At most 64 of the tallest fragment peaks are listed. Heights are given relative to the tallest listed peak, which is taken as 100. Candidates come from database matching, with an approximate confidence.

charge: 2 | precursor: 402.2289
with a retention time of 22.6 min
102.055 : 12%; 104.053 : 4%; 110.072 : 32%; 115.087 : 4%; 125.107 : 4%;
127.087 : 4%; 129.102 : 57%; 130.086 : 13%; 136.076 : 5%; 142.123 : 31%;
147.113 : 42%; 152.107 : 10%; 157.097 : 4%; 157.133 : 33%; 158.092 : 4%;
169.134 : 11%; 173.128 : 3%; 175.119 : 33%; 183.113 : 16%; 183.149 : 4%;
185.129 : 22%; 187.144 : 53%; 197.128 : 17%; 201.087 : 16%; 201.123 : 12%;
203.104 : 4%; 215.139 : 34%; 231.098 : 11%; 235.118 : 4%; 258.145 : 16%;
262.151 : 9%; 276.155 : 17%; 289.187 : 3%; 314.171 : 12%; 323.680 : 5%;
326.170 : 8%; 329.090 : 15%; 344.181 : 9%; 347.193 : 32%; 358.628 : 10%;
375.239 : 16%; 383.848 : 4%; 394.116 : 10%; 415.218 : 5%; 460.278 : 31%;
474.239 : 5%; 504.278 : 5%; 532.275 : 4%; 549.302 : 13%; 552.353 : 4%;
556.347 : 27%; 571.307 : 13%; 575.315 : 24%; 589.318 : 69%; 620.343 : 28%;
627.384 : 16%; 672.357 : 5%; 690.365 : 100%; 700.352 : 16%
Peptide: LTELAEK (very strong)
Modifications: none
Calculated mass: 802.4436 Da
Backbone bonds with an ion: 6 of 6
Protein: DnaJ domain-containing protein (BN1205_044750, V4ZD10)
Position in protein: 560-566
Ions assigned:
102.055 : 12% imm(E); 104.053 : 4% ?; 110.072 : 32% ?; 115.087 : 4% ?; 125.107 : 4% ?;
127.087 : 4% ?; 129.102 : 57% y(1)-H2O; 130.086 : 13% y(1)-NH3; 136.076 : 5% ?; 142.123 : 31% ?;
147.113 : 42% y(1); 152.107 : 10% ?; 157.097 : 4% ?; 157.133 : 33% int. LA-CO; 158.092 : 4% ?;
169.134 : 11% ?; 173.128 : 3% ?; 175.119 : 33% ?; 183.113 : 16% ?; 183.149 : 4% ?;
185.129 : 22% int. LA; 187.144 : 53% a(2); 197.128 : 17% b(2)-H2O; 201.087 : 16% int. AE; 201.123 : 12% ?;
203.104 : 4% int. TE-CO; 215.139 : 34% b(2); 231.098 : 11% int. TE; 235.118 : 4% ?; 258.145 : 16% y(2)-H2O;
262.151 : 9% ?; 276.155 : 17% y(2); 289.187 : 3% ?; 314.171 : 12% int. ELA; 323.680 : 5% ?;
326.170 : 8% b(3)-H2O; 329.090 : 15% ?; 344.181 : 9% b(3); 347.193 : 32% y(3); 358.628 : 10% ?;
375.239 : 16% ?; 383.848 : 4% ?; 394.116 : 10% ?; 415.218 : 5% int. TELA; 460.278 : 31% y(4);
474.239 : 5% ?; 504.278 : 5% ?; 532.275 : 4% ?; 549.302 : 13% ?; 552.353 : 4% ?;
556.347 : 27% ?; 571.307 : 13% y(5)-H2O; 575.315 : 24% ?; 589.318 : 69% y(5); 620.343 : 28% ?;
627.384 : 16% ?; 672.357 : 5% y(6)-H2O; 690.365 : 100% y(6); 700.352 : 16% ?

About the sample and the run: This sample is of Toxoplasma gondii RH origin. Sample details: strain: RH Δku80 TATi; material: tachyzoites; treatment: biotin; dose: 150 µM; time: 24 h; medium: ED1 medium in human foreskin fibroblasts; extract: streptavidin pulldown. Enzyme used for proteolysis: trypsin. Recorded on Q Exactive.